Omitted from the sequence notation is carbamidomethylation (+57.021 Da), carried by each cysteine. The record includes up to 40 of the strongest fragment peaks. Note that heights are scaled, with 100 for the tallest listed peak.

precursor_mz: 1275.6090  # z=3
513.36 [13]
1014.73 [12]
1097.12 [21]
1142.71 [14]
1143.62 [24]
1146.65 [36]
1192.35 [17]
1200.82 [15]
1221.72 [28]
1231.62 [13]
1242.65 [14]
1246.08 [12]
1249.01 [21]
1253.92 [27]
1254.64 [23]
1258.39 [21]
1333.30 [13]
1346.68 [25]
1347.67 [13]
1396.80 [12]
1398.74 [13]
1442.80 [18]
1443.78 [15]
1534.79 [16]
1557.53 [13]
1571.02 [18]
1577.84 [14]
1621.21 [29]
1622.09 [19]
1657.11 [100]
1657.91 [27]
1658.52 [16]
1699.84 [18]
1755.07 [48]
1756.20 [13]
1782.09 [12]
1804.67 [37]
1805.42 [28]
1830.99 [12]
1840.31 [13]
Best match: AAEESREQIEDAIQGADMVFVTSGM[Oxidation]GGGTGTGAAPVVAK isolated at M+1
Reliability: 0.60
Other candidates: AAEESREQIEDAIQ[Deamidated]GADMVFVTSGM[Oxidation]GGGTGTGAAPVVAK (0.15)
The 1 Da shift has two readings: isotope or deamidation.
Neutral mass: 3823.805 Da (M+1 peak)
What each peak is (first sequence):
y5+	513.36
y14+	1142.71
b10+	1143.62
y16+	1346.68
y16+ 13C	1347.67
y30-H2O++	1396.80
b27++	1398.74
b13+	1442.80
b13+ 13C	1443.78
y18+	1534.79
b33++	1621.21

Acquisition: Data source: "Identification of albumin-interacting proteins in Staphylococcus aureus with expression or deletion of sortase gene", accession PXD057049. Sample origin: Staphylococcus aureus. Sample details: genotype: wild type; treatment: albumin bait; extract: albumin pull-down. Peptides were produced with trypsin as the protease. Spectra were acquired by CID fragmentation; the instrument was LTQ Orbitrap Elite. The fragment scans are low resolution (about ±0.5 m/z).